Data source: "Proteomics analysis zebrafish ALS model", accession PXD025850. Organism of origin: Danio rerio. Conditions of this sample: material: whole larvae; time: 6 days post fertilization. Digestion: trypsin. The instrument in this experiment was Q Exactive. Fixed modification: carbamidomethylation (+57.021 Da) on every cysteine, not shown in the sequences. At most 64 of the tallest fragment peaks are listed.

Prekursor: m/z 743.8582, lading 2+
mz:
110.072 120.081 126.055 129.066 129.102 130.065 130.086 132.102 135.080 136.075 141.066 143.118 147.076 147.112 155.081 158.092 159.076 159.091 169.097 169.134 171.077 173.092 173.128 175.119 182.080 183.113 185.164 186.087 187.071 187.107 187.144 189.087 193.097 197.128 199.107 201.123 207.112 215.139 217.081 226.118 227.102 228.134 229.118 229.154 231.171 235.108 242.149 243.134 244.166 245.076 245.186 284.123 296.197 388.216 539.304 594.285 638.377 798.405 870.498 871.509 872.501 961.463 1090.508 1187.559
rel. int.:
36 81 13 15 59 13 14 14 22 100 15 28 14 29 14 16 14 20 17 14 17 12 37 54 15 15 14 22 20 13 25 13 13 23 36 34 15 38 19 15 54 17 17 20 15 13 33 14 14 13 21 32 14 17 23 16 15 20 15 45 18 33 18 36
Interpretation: ADIPEYCVGGLHR
Certainty: firm
PTMs: only the fixed ones
Formula: C64H99N19O20S
Monoisotopic mass: 1485.7034 Da
Matched intensity: 27%
Bond coverage: 8 of 12
Precursor neutral mass: 1485.702 Da
Order not shown by the fragments: A1-D2, G9-H12
Peak assignments: 110.072 immonium H, 136.075 immonium Y, 158.092 y1-17, 159.076 a2, 175.119 y1, 187.071 b2, 228.134 int. GGL, 539.304 y5, 594.285 y10^2, 638.377 y6, 798.405 y7, 961.463 y8, 1090.508 y9, 1187.559 y10